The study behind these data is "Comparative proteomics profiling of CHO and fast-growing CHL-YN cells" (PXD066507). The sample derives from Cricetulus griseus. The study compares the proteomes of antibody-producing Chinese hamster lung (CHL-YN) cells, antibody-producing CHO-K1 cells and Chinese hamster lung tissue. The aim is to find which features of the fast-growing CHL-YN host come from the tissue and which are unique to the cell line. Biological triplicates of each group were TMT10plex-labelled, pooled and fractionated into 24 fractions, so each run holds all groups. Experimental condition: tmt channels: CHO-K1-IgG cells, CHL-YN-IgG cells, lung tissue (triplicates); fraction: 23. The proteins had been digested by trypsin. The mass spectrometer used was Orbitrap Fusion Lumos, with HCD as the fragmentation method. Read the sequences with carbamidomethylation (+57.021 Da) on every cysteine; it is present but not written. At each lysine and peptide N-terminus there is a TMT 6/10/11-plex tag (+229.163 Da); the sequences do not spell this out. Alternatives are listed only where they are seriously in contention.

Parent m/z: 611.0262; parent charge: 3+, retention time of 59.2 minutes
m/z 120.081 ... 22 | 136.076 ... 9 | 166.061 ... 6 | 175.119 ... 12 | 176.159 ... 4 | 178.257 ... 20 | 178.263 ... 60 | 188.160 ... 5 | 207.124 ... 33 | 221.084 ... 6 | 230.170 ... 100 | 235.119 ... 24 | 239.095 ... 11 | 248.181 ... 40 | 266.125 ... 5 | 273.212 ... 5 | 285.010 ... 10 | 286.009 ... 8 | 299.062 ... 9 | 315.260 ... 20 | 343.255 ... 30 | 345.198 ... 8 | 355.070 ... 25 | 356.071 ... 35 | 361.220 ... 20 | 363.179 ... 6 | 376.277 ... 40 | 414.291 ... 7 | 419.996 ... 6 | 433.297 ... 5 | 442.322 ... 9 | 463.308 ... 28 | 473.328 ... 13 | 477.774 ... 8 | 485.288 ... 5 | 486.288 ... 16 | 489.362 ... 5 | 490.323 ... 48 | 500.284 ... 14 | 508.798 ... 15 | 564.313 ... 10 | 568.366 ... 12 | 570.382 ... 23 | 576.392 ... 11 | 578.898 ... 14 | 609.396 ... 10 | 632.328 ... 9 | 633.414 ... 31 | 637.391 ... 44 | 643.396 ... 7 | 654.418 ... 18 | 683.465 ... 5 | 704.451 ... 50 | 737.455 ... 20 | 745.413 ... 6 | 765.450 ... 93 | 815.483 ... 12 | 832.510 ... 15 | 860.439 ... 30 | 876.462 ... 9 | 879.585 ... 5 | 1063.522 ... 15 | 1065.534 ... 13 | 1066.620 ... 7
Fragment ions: y1 +K (376.28), y2 +S (463.31), y3 +L (576.39), y4 +G (633.41), y5 +A (704.45), y6 +Q (832.51), y7++ +H (485.29), y8 +P (1066.62), b1 +L (343.26), b2 +F (490.32), b3 +F (637.39), b4 +Q (765.45), b6++ +PH (500.28), b7++ +Q (564.31), y6-NH3 (815.48), a1 (315.26), a3 (609.40), a4 (737.46), PH-CO internal (207.12), PH internal (235.12), HQ internal (266.13), QPH internal (363.18), immonium F (120.08), intact tag (230.17)
Putative IDs:
- LFFQPHQAGLSK 0.99
Formula: C81[13C]8H137N19[15N]2O20
Monoisotopic mass: 1830.0558 Da
Mass error: +0.5 ppm
Share of listed intensity explained: 55%
Observed mass: 1830.057 Da